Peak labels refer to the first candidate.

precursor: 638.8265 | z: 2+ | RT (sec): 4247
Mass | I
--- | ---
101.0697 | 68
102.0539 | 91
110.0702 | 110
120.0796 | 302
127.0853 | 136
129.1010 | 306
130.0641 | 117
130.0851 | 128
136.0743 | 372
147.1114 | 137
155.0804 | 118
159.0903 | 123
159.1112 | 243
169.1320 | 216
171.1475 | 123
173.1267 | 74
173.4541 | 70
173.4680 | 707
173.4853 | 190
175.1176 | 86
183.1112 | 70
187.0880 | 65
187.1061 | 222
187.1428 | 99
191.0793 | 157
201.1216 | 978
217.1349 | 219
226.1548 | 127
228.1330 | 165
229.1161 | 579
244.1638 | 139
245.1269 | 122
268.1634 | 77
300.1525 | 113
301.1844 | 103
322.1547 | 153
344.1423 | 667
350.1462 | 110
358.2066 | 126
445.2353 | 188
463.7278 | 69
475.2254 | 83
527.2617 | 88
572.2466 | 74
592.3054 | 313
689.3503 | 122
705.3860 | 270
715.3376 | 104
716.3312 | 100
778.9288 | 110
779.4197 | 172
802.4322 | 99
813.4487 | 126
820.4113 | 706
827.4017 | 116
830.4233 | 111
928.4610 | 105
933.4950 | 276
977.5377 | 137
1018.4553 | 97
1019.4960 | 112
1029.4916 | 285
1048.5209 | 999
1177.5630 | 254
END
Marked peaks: 1048.5209 y(10)+, 201.1216 a(2)+, 820.4113 y(8)+, 344.1423 b(3)+, 229.1161 b(2)+, 592.3054 y(6)+, 129.1010 y(1)-H2O+, 120.0796 F immonium, 933.4950 y(9)+, 705.3860 y(7)+, 1177.5630 y(11)+, 445.2353 y(5)+, 244.1638 y(2)+, 147.1114 y(1)+, 127.0853 internal GP-CO, 130.0851 y(1)-NH3+, 226.1548 y(2)-H2O+, 358.2066 y(4)+, 155.0804 internal GP, 301.1844 y(3)+, 102.0539 E immonium, 572.2466 b(5)+
Suggested sequence: VEDLDLFSGGPK (0.99)
Chemical formula: C57H89N13O20; Theoretical neutral mass: 1275.6347 Da; Precursor mass error: +2.9 ppm; Matched intensity: 53%; Bond coverage: 11 of 11; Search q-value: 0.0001

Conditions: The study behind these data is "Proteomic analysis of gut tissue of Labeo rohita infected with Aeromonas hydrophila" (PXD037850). Organism of origin: Labeo rohita. Recorded for this sample: material: intestine tissue; treatment: vehicle (PBS injection); time: 48 hours post infection. Protease for the digest: trypsin. Spectra were acquired by HCD fragmentation; the instrument was Orbitrap Fusion.